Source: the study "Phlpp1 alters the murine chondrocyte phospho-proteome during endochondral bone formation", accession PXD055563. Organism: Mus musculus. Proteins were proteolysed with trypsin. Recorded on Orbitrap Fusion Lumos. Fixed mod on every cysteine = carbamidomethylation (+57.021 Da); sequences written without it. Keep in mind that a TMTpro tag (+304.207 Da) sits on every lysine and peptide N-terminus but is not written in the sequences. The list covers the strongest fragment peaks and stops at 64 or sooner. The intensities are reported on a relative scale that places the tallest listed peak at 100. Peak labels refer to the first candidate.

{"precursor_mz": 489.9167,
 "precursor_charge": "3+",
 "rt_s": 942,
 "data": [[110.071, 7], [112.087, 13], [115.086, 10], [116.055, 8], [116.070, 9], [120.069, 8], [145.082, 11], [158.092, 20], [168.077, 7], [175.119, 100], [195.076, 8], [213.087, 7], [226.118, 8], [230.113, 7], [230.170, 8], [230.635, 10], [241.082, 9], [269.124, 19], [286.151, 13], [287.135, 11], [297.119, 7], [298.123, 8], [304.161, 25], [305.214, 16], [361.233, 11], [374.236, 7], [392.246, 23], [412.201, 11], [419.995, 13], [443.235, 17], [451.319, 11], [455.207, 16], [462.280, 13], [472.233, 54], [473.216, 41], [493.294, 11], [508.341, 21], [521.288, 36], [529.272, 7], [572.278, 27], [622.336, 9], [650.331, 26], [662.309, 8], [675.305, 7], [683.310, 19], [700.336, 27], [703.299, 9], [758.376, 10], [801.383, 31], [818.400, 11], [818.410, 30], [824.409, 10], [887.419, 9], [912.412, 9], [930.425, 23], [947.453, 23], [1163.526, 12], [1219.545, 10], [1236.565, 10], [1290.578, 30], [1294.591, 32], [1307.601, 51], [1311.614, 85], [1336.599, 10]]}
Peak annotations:
175.119 → y1 +R
304.161 → y2 +E
230.635 → y3++ +R
818.410 → y6 +TQE
947.453 → y7 +E
392.246 → b1 +S
521.288 → b2 +E
650.331 → b3 +E
158.092 → y1-NH3
286.151 → y2-H2O
287.135 → y2-NH3
443.235 → y3-NH3
572.278 → y4-NH3
700.336 → y5-NH3
801.383 → y6-NH3
930.425 → y7-NH3
493.294 → a2
622.336 → a3
112.087 → imm. R-NH3
305.214 → whole tag
Ranking:
- SEETQERER, confident, 99%
Modified residues: only the fixed ones
Elemental formula: C52[13C]7H99N17[15N]2O24
Theoretical neutral mass: 1466.7286 Da
Precursor error: -0.2 ppm
Explained intensity: 42%
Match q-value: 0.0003
Protein match: Eukaryotic translation initiation factor 4B (Eif4b, Q8BGD9)
Position in protein: 409-417
Protein's organism: Mus musculus
Precursor neutral mass: 1466.728 Da
Stretches of unproven order: T4-E6